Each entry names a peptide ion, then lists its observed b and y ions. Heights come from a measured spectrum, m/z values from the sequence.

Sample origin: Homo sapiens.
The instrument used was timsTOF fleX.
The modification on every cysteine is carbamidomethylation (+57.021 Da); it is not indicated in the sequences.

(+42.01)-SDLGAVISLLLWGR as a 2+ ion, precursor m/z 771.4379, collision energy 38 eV
- 232.140=12 <y2>
- 358.161=11 <b3>
- 415.182=100 <b4>
- 418.220=37 <y3>
- 486.219=83 <b5>
- 531.304=65 <y4>
- 585.288=77 <b6>
- 644.388=81 <y5>
- 698.372=36 <b7>
- 757.472=37 <y6>
- 785.404=28 <b8>
- 844.504=97 <y7>
- 898.488=24 <b9>
- 957.588=81 <y8>
- 1011.572=15 <b10>
- 1056.656=51 <y9>
- 1124.656=8 <b11>
- 1127.693=26 <y10>
- 1184.715=12 <y11>
- 1297.799=4 <y12>
- 1310.735=12 <b12>
- 1412.826=5 <y13>

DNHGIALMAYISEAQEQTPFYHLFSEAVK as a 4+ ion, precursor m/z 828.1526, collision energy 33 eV
- 462.224=42 <b9++>
- 533.293=33 <y5>
- 543.755=58 <b10++>
- 547.287=35 <y9++>
- 600.298=95 <b11++>
- 608.279=38 <b6>
- 643.814=61 <b12++>
- 669.348=82 <y11++>
- 708.335=57 <b13++>
- 719.872=100 <y12++>
- 721.363=40 <b7>
- 743.853=53 <b14++>
- 783.901=40 <y13++>
- 807.883=31 <b15++>
- 848.422=41 <y14++>
- 852.403=49 <b8>
- 872.404=51 <b16++>
- 912.452=68 <y15++>
- 923.440=51 <b9>
- 936.433=7 <b17++>
- 947.970=58 <y16++>
- 1012.492=74 <y17++>
- 1056.008=52 <y18++>
- 1086.504=22 <b10>
- 1093.568=33 <y9>
- 1112.550=49 <y19++>
- 1194.081=76 <y20++>
- 1199.588=8 <b11>
- 1486.699=23 <b14>

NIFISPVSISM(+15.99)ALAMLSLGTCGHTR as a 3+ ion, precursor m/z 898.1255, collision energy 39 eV
- 228.134=14 <b2>
- 276.167=21 <y2>
- 375.203=54 <b3>
- 413.226=18 <y3>
- 470.247=11 <y4>
- 488.287=23 <b4>
- 494.735=19 <y9++>
- 575.319=20 <b5>
- 630.278=6 <y5>
- 731.325=14 <y6>
- 744.377=10 <y14++>
- 771.440=17 <b7>
- 788.347=15 <y7>
- 858.472=2 <b8>
- 861.410=36 <y16++>
- 901.431=25 <y8>
- 917.952=17 <y17++>
- 961.468=23 <y18++>
- 971.556=11 <b9>
- 988.463=11 <y9>
- 1011.002=10 <y19++>
- 1058.588=9 <b10>
- 1059.529=62 <y20++>
- 1101.547=18 <y10>
- 1103.045=100 <y21++>
- 1159.587=15 <y22++>
- 1205.623=11 <b11>
- 1209.105=15 <b23++>
- 1232.587=7 <y11>
- 1233.121=64 <y23++>
- 1276.661=5 <b12>
- 1460.782=15 <b14>

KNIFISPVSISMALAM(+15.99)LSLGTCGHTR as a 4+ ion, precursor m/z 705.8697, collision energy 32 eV
- 276.167=43 <y2>
- 352.211=47 <b6++>
- 356.229=38 <b3>
- 394.677=59 <y7++>
- 493.787=55 <b9++>
- 494.735=48 <y9++>
- 503.298=19 <b4>
- 550.329=59 <b10++>
- 551.277=57 <y10++>
- 593.845=68 <b11++>
- 616.382=31 <b5>
- 624.795=23 <y11++>
- 630.278=34 <y5>
- 659.365=47 <b12++>
- 660.313=66 <y12++>
- 703.414=59 <b6>
- 716.855=44 <y13++>
- 731.325=31 <y6>
- 752.374=66 <y14++>
- 786.945=77 <b15++>
- 788.347=64 <y7>
- 800.466=11 <b7>
- 817.894=51 <y15++>
- 861.410=100 <y16++>
- 899.535=29 <b8>
- 901.431=24 <y8>
- 917.952=76 <y17++>
- 961.468=70 <y18++>
- 986.567=33 <b9>
- 988.463=24 <y9>
- 1011.002=25 <y19++>
- 1059.529=42 <y20++>
- 1099.651=37 <b10>
- 1101.547=12 <y10>
- 1186.683=23 <b11>
- 1248.582=27 <y11>
- 1319.620=34 <y12>
- 1388.761=44 <b13>

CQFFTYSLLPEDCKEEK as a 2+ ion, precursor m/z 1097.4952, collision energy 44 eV
- 289.096=61 <b2>
- 693.324=49 <y5>
- 808.351=56 <y6>
- 847.344=26 <b6>
- 1034.446=100 <y8>
- 1047.460=22 <b8>
- 1160.545=37 <b9>
- 1611.757=57 <y13>

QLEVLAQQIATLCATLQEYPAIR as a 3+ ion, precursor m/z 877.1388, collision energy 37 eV
- 359.240=56 <y3>
- 371.193=47 <b3>
- 456.293=80 <y4>
- 470.261=66 <b4>
- 495.274=8 <y8++>
- 583.345=100 <b5>
- 619.356=97 <y5>
- 654.382=55 <b6>
- 661.332=42 <y11++>
- 748.399=15 <y6>
- 782.441=25 <b7>
- 876.457=49 <y7>
- 910.499=41 <b8>
- 989.541=38 <y8>
- 1023.583=38 <b9>
- 1024.036=50 <y18++>
- 1090.589=41 <y9>
- 1094.620=28 <b10>
- 1130.112=81 <y20++>
- 1161.626=34 <y10>
- 1195.668=44 <b11>
- 1321.657=15 <y11>
- 1640.868=41 <b15>

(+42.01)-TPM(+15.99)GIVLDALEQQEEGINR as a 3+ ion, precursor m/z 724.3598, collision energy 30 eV
- 289.162=64 <y2>
- 459.267=100 <y4>
- 487.239=64 <y8++>
- 551.760=51 <y9++>
- 558.259=47 <b5>
- 588.310=48 <y5>
- 608.302=79 <y10++>
- 657.328=47 <b6>
- 717.353=76 <y6>
- 770.412=50 <b7>
- 845.411=30 <y7>
- 885.439=31 <b8>
- 956.476=36 <b9>
- 973.470=30 <y8>
- 1069.560=37 <b10>
- 1102.512=7 <y9>
- 1198.602=18 <b11>
- 1215.596=33 <y10>

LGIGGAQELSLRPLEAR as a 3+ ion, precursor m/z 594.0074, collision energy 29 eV
- 246.156=49 <y2>
- 341.218=49 <b4>
- 375.199=40 <y3>
- 469.277=39 <b6>
- 471.280=65 <y8++>
- 527.822=44 <y9++>
- 585.336=34 <y5>
- 592.343=38 <y10++>
- 597.336=21 <b7>
- 598.343=30 <b12++>
- 656.373=54 <y11++>
- 691.891=44 <y12++>
- 703.412=30 <b14++>
- 720.402=60 <y13++>
- 748.913=100 <y14++>
- 805.455=58 <y15++>
- 833.965=42 <y16++>
- 839.462=26 <b9>

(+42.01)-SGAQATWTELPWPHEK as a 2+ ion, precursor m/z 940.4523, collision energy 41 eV
- 413.214=41 <y3>
- 510.267=53 <y4>
- 696.346=51 <y5>
- 793.399=100 <y6>
- 906.483=53 <y7>
- 1035.526=39 <y8>
- 1136.573=16 <y9>
- 1322.653=36 <y10>
- 1423.700=36 <y11>

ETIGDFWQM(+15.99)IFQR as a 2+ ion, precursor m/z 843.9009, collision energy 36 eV
- 303.178=15 <y2>
- 450.246=100 <y3>
- 516.230=46 <b5>
- 563.330=6 <y4>
- 663.298=39 <b6>
- 710.365=40 <y5>
- 838.424=45 <y6>
- 849.378=64 <b7>
- 1024.503=39 <y7>
- 1171.572=30 <y8>
- 1343.620=14 <y10>
- 1384.624=23 <b11>

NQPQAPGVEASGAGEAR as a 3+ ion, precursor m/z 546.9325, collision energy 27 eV
- 252.132=41 <y5++>
- 432.220=42 <y4>
- 468.220=34 <b4>
- 473.733=76 <y10++>
- 503.257=84 <y5>
- 539.257=37 <b5>
- 550.770=74 <y12++>
- 560.279=31 <y6>
- 636.310=76 <b6>
- 647.311=100 <y7>
- 693.331=24 <b7>
- 698.844=34 <y15++>
- 718.348=55 <y8>
- 792.400=49 <b8>
- 847.390=19 <y9>
- 921.442=26 <b9>
- 1003.480=20 <y11>
- 1100.533=34 <y12>
- 1171.570=51 <y13>

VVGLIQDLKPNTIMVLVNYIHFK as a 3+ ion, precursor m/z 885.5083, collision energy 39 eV
- 199.144=21 <b2>
- 256.166=51 <b3>
- 294.181=28 <y2>
- 369.250=75 <b4>
- 411.219=22 <y6++>
- 431.240=19 <y3>
- 460.753=15 <y7++>
- 482.334=31 <b5>
- 517.295=25 <y8++>
- 544.324=27 <y4>
- 566.829=60 <y9++>
- 589.351=23 <b11++>
- 610.392=42 <b6>
- 632.350=22 <y10++>
- 639.874=49 <b12++>
- 688.892=19 <y11++>
- 696.417=49 <b13++>
- 707.388=81 <y5>
- 725.419=27 <b7>
- 739.415=25 <y12++>
- 761.937=71 <b14++>
- 796.437=12 <y13++>
- 811.471=96 <b15++>
- 821.430=100 <y6>
- 838.503=23 <b8>
- 844.963=39 <y14++>
- 868.013=23 <b16++>
- 909.011=24 <y15++>
- 917.547=14 <b17++>
- 920.499=88 <y7>
- 965.553=14 <y16++>
- 966.598=37 <b9>
- 974.569=19 <b18++>
- 1023.066=24 <y17++>
- 1033.583=61 <y8>
- 1056.100=19 <b19++>
- 1087.096=61 <y18++>
- 1112.642=14 <b20++>
- 1132.651=22 <y9>
- 1143.638=25 <y19++>
- 1177.694=20 <b11>
- 1181.172=23 <b21++>
- 1200.180=29 <y20++>
- 1228.690=74 <y21++>
- 1254.706=8 <b22++>
- 1263.692=30 <y10>
- 1278.742=14 <b12>
- 1391.826=11 <b13>
- 1522.866=23 <b14>

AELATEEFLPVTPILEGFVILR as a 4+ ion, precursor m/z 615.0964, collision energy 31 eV
- 385.208=59 <b4>
- 401.287=33 <y3>
- 486.256=50 <b5>
- 500.355=67 <y4>
- 578.858=47 <y10++>
- 629.382=100 <y11++>
- 647.424=89 <y5>
- 704.445=26 <y6>
- 727.443=82 <y13++>
- 744.341=47 <b7>
- 783.984=27 <y14++>
- 833.488=47 <y7>
- 891.409=50 <b8>
- 946.572=49 <y8>
- 1004.494=54 <b9>
- 1156.709=38 <y10>
- 1301.662=37 <b12>

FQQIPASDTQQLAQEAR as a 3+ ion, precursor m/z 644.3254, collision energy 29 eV
- 246.156=47 <y2>
- 276.134=64 <b2>
- 375.199=20 <y3>
- 404.193=85 <b3>
- 408.222=37 <y7++>
- 472.251=20 <y8++>
- 503.257=35 <y4>
- 517.277=100 <b4>
- 522.775=50 <y9++>
- 574.294=77 <y5>
- 623.805=31 <y11++>
- 659.323=27 <y12++>
- 685.367=38 <b6>
- 687.378=60 <y6>
- 707.850=73 <y13++>
- 764.392=41 <y14++>
- 772.399=16 <b7>
- 815.437=43 <y7>
- 887.426=13 <b8>
- 943.496=53 <y8>
- 988.473=20 <b9>
- 1044.543=13 <y9>
- 1116.532=56 <b10>
- 1244.591=37 <b11>
- 1246.602=22 <y11>
- 1414.692=33 <y13>